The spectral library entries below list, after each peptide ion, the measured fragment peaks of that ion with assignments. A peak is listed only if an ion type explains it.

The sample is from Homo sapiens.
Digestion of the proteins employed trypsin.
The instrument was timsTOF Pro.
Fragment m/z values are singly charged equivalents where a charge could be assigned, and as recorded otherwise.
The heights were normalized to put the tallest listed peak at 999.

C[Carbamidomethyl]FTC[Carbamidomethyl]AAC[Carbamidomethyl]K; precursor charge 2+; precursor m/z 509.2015
280.111	275	a2
303.112	101	internal C[Carbamidomethyl]AA
307.142	170	y2
308.106	73	b2
378.181	371	y3
404.159	66	internal TC[Carbamidomethyl]AA
409.152	86	b3
449.218	289	y4
609.249	524	y5
693.265	59	y6-NH3
710.298	999	y6
857.367	228	y7
1017.390	64	prec
Reliability: secure, 99%

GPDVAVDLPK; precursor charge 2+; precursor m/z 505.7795
252.096	38	b3-H2O
270.107	310	b3
286.139	88	internal DVA
371.228	85	y7^2
440.214	87	b5
472.277	279	y4
496.774	123	prec-H2O^2
571.345	390	y5
597.289	44	internal PDVAVD
624.369	32	y6-H2O
642.384	999	y6
741.454	553	y7
856.484	433	y8
953.532	207	y9
Reliability: secure, 99%